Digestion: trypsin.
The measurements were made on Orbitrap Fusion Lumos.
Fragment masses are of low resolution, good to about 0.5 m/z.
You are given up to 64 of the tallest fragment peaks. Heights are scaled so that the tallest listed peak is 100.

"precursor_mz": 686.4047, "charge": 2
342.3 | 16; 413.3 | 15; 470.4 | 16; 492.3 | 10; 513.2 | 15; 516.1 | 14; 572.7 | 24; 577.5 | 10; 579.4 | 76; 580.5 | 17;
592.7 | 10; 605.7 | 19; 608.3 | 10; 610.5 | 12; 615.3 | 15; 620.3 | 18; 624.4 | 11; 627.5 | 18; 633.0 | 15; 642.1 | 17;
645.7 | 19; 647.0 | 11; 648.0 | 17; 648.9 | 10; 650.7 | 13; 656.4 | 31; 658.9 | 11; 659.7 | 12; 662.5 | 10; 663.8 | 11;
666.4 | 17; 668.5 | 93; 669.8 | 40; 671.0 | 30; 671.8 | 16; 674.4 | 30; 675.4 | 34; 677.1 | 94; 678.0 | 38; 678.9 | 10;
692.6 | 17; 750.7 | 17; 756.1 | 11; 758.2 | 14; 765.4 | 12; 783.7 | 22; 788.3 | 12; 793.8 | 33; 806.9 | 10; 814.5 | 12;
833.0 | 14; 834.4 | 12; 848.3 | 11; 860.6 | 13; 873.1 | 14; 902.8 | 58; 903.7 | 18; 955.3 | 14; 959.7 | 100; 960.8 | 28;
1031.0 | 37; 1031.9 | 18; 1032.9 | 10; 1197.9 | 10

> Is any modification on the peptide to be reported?
No, none.

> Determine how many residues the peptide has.
13 residues in total.

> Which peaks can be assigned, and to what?
y5 579.4
y6 692.6
y8 902.8
y9 959.7
y10 1031.0
y10^2 516.1
y11^2 572.7
b3 342.3
b4 413.3
b5 470.4
b8 793.8
b12 1197.9
p-H2O^2 677.1
y5 iso1 580.5
y8 iso1 903.7
y9 iso1 960.8
y10 iso1 1031.9

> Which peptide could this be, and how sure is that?
LDLAGPLLGSLFR, probability 99%

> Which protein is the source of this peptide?
DNA-directed RNA polymerase subunit beta (SELMODRAFT_172903, D8RN68), residues 385 to 397; the same sequence is also encoded elsewhere (other genes: 1).

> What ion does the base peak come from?
m/z 959.7: y9, the last 9 residues (GPLLGSLFR), charge 1+.